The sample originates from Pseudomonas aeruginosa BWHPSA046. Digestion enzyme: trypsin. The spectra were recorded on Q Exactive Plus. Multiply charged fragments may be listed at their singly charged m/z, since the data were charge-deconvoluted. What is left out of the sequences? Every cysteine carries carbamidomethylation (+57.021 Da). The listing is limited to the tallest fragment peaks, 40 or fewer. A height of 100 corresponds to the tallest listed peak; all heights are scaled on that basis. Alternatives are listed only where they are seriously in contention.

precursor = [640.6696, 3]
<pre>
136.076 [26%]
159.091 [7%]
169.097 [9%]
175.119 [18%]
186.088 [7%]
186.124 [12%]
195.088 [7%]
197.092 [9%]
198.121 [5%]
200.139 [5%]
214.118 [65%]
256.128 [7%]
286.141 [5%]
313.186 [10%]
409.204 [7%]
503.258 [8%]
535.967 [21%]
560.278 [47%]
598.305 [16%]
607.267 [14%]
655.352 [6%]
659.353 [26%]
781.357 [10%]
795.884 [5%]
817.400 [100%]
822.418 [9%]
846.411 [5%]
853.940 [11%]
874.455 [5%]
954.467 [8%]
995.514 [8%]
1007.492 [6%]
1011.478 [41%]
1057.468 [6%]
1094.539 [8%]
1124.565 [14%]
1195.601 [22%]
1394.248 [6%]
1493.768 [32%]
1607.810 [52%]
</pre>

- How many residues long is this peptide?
  Residues: 20.

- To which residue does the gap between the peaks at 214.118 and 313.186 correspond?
  The separation is 99.068, consistent with valine (V) at residue mass 99.068.

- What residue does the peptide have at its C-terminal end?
  R = arginine.

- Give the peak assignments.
  y1 = 175.119 | y6 = 607.267 | y8 = 817.400 | y8^2 = 409.204 | y9 = 954.467 | y10 = 1011.478 | y11 = 1124.565 | y12 = 1195.601 | y12^2 = 598.305 | y16 = 1493.768 | y17 = 1607.810 | y18^2 = 853.940 | b2 = 214.118 | b3 = 313.186 | b2-NH3 = 197.092 | a2 = 186.124 | GGA internal = 186.088 | GH internal = 195.088

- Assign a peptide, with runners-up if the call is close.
  VNVNGGAIALGHPIGASGCR
ID confidence: 0.99
Next best: none

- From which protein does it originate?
  Acetyl-CoA acetyltransferase (atoB, Q9I2A8), residues 338 to 357.

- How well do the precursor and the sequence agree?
  theoretical_mz=640.6671; error=+3.9 ppm.

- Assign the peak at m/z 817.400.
  The peak at m/z 817.400 is y8: the last 8 residues (PIGASGCR), charge 1+.